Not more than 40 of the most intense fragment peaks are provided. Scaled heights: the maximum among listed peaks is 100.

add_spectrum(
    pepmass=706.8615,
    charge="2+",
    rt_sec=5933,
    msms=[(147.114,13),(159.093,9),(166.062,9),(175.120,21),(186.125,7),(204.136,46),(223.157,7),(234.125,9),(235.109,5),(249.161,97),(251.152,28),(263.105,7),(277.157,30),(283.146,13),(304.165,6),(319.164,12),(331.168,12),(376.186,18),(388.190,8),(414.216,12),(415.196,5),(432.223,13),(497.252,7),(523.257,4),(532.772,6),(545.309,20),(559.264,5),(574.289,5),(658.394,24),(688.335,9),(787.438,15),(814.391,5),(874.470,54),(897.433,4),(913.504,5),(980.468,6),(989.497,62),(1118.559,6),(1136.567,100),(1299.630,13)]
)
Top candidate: LYFDSELLQER - 99%
Theoretical neutral mass: 1411.6983 Da
Mass error: +7.1 ppm
Explained intensity: 66%
Cleavages seen: 10 of 10
Protein: Presequence protease, mitochondrial (A0A8R2AIX7)
Position in protein: 778-788
Labelled peaks:
* 175.12 = y1
* 235.11 = internal-FD-CO
* 249.16 = a2
* 263.11 = internal-FD
* 277.16 = b2
* 304.17 = y2
* 414.22 = y3-H2O
* 415.20 = y3-NH3
* 432.22 = y3
* 545.31 = y4
* 658.39 = y5
* 787.44 = y6
* 874.47 = y7
* 989.50 = y8
* 1118.56 = y9-H2O
* 1136.57 = y9
* 1299.63 = y10

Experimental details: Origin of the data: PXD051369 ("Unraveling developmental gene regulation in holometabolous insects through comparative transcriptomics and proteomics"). Taxonomy: Bombyx mori. Proteins were digested with trypsin. How were the spectra acquired? On Orbitrap Exploris 480, using HCD.